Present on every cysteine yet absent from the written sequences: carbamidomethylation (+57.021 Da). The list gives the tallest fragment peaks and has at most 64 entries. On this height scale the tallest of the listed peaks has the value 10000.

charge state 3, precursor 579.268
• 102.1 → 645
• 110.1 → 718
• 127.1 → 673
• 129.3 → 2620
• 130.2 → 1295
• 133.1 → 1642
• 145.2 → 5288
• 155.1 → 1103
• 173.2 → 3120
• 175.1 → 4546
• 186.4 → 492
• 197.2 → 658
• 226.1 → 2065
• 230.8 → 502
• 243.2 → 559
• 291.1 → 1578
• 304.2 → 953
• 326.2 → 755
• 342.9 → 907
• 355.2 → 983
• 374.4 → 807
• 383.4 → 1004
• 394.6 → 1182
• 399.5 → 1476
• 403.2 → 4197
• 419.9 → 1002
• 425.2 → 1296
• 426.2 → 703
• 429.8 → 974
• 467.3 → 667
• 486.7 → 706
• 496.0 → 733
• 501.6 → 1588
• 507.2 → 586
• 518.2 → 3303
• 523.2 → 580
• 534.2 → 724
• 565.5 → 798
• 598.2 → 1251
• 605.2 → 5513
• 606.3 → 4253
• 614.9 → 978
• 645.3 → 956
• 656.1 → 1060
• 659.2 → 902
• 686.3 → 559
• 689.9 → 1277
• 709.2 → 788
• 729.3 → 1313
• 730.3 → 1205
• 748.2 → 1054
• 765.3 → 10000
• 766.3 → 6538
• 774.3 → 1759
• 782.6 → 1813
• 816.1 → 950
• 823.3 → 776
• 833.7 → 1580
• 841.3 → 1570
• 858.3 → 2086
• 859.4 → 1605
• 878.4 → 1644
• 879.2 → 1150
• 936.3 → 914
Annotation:
175.1	y1
304.2	y2
403.2	y3
518.2	y4
605.2	y5
765.3	y6
878.4	y7
689.9	y11^2
782.6	y13^2
173.2	b2
729.3	b7
858.3	b8
429.8	b8^2
486.7	b9^2
748.2	y6-17
155.1	b2-18
226.1	b3-18
598.2	b6-17
145.2	a2
879.2	y7 iso1
Sequence: ATANKENELCSDVER (almost certain, 99%)
Modifications: only the fixed ones
Bonds covered: 10 of 14
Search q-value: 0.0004
Measured neutral mass: 1734.782 Da
Order taken from the database: A1-T2, A3-N4, K5-N7

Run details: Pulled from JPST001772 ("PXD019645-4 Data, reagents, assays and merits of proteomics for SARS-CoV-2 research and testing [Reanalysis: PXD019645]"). Proteolysis: trypsin. The experiment used Orbitrap Fusion Lumos as its mass spectrometer. MS2 resolution: low (0.5 m/z tolerance).